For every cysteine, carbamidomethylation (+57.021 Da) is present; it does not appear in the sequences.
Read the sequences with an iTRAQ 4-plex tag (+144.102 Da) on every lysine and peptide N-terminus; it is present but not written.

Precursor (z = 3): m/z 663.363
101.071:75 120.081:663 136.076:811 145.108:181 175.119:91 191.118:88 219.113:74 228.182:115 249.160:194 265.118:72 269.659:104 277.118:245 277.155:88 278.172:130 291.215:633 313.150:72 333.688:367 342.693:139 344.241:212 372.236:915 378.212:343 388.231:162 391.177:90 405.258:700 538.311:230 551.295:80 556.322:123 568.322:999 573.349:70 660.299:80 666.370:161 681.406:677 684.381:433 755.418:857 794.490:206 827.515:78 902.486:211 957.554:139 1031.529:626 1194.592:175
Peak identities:
| m/z | ion |
|---|---|
| 291.215 | y1 +K |
| 405.258 | y2 +N |
| 568.322 | y3 +Y |
| 681.406 | y4 +L |
| 794.490 | y5 +I |
| 957.554 | y6 +Y |
| 372.236 | b3 +GGL |
| 556.322 | b5 +PS |
| 684.381 | b6 +Q |
| 755.418 | b7 +A |
| 902.486 | b8 +F |
| 1031.529 | b9 +E |
| 1194.592 | b10 +Y |
| 388.231 | y2-NH3 |
| 551.295 | y3-NH3 |
| 538.311 | b5-H2O |
| 666.370 | b6-H2O |
| 344.241 | a3 |
| 191.118 | int AF-CO |
| 219.113 | int AF |
| 249.160 | int YI-CO |
| 277.118 | int FE |
| 277.155 | int YI |
| 313.150 | int PSQ |
| 660.299 | int PSQAFE |
| 101.071 | immonium Q |
| 120.081 | immonium F |
| 136.076 | immonium Y |
| 145.108 | intact tag |
Peptide candidates:
1) GGLPSQAFEYILYNK: very high, 99%
PTMs: only the fixed ones | Formula: C88[13C]6H142N20[15N]2O25 | Monoisotopic mass: 1987.0658 Da | Explained intensity: 86% | Protein's organism: Mus musculus

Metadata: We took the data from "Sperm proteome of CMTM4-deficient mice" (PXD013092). The sample originates from Mus musculus. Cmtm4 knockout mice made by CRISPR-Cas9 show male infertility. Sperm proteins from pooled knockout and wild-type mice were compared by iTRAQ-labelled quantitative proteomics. The sample: material: sperm; itraq mix: Cmtm4 knockout and wild type. The peptides come from proteins digested with trypsin. Analysis was carried out on Q Exactive.